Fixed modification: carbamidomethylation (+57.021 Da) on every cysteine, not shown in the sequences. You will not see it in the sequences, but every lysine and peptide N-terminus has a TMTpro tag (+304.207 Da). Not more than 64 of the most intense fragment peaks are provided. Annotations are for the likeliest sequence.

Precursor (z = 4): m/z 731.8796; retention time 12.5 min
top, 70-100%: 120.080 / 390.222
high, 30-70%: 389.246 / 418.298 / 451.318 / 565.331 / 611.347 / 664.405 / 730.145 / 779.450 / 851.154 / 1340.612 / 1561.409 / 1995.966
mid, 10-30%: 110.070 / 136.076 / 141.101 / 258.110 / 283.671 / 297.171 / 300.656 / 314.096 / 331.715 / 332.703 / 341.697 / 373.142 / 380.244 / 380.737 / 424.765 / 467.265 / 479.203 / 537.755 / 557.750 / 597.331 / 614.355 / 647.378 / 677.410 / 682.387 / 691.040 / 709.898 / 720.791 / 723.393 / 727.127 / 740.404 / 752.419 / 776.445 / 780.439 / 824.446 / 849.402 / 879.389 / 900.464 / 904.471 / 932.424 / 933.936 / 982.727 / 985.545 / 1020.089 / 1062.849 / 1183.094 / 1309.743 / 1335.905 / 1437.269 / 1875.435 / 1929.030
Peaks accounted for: {"390.222": "y4 2+", "120.080": "imm(F)", "779.450": "y4", "451.318": "y1", "565.331": "b2", "611.347": "y2", "664.405": "b3", "418.298": "b1", "849.402": "y12-NH3 2+", "682.387": "y3", "341.697": "y3 2+", "1309.743": "b10"}
Sequence: IM[Oxidation]VLASSSTVVMQDESFPACK [0.90]
Molecular formula: C114[13C]14H212N26[15N]4O40S3; Calculated mass: 2923.4990 Da; Mass error: -3.3 ppm; Bonds covered: 8 of 20; Protein match: Microtubule-associated protein 1B (MAP1B, P46821); Measured neutral mass: 2923.489 Da; Specificity: one end was not made by the enzyme; Residues the ladder does not order: L4-V10, V11-F17

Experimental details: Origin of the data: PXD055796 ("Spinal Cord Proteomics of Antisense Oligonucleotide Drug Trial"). This one is from Homo sapiens. Sample conditions: run type: fraction series; material: spinal cord tissue; extract: high-pH reversed-phase peptide fraction; fraction: 05. For digestion, trypsin was used. Tandem mass spectra were obtained on Orbitrap Astral by means of HCD fragmentation.